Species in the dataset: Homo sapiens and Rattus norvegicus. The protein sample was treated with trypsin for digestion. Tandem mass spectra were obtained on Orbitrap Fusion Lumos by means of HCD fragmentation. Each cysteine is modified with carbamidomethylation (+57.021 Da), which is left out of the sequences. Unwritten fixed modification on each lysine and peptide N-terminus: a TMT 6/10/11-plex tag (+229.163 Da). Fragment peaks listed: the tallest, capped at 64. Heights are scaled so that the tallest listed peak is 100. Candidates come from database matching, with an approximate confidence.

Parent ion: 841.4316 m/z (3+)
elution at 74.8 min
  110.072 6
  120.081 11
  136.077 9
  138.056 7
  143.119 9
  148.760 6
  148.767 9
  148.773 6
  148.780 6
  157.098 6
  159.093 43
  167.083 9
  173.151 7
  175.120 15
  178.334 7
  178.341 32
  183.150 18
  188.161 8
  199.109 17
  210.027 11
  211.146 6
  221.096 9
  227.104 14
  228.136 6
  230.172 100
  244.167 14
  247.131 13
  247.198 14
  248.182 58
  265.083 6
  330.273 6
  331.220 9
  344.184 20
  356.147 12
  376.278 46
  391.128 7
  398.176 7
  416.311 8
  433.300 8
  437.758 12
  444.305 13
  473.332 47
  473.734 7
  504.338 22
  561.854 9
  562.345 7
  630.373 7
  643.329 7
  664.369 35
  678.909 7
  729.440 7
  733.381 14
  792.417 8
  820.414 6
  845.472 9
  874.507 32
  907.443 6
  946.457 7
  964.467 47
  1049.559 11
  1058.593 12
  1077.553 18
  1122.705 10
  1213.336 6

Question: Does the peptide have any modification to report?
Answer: None.

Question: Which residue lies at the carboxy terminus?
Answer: Residue: lysine (K).

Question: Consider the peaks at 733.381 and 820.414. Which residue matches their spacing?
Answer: The step is 87.033; serine (S) has residue mass 87.032 and matches it.

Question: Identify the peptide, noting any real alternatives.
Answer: TICESSGIWSNPSPICQK
Chance of being right: 99%

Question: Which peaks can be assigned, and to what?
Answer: 230.172 cleaved tag, 964.467 b7, 376.278 y1, 159.093 W immonium, 664.369 y3, 874.507 y5, 504.338 y2, 1077.553 b8, 733.381 b4, 444.305 b2, 437.758 y5++, 1058.593 y7, 1049.559 a8, 331.220 b1, 792.417 a5, 416.311 a2, 946.457 b7-H2O, 907.443 b6, 820.414 b5

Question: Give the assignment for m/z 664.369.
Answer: The peak at m/z 664.369 is the ion y3, which here means the last 3 residues (CQK), charge 1+.

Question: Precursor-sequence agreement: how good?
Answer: Calculation gives m/z 841.4310, hence an error of +0.8 ppm.

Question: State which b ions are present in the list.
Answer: b1, b2, b4, b5, b6, b7 and b8.

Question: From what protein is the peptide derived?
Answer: L-selectin (SELL, P14151, Homo sapiens), residues 301 to 318.